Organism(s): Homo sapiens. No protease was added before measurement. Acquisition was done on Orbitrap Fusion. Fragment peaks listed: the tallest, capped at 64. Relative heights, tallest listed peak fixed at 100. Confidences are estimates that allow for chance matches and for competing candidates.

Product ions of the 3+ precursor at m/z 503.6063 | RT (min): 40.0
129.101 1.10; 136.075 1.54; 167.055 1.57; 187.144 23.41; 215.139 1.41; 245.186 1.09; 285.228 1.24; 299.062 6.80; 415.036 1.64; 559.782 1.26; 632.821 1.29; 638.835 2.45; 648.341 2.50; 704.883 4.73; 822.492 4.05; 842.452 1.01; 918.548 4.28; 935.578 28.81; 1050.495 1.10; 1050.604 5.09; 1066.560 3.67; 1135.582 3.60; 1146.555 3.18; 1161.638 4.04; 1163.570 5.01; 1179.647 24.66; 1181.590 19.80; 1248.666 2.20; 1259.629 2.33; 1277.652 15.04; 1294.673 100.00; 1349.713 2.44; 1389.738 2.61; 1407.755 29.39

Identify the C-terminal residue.
Leucine or isoleucine, i.e. L/I.

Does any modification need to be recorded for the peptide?
No, nothing to report.

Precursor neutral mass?
1507.797 Da. Working: subtract the proton mass 1.00728 from the m/z, then multiply by 3.

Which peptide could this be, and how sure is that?
TLDEDSRRKYLL
Probability: 99%

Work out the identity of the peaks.
136.075,immonium Y
187.144,a2
215.139,b2
245.186,y2
632.821,b10++
638.835,y10-H2O++
918.548,y7-NH3
935.578,y7
1050.604,y8
1161.638,y9-H2O
1179.647,y9
1277.652,y10-NH3
1294.673,y10
1389.738,y11-H2O
1407.755,y11

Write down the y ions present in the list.
y2, y7, y8, y9, y10 and y11.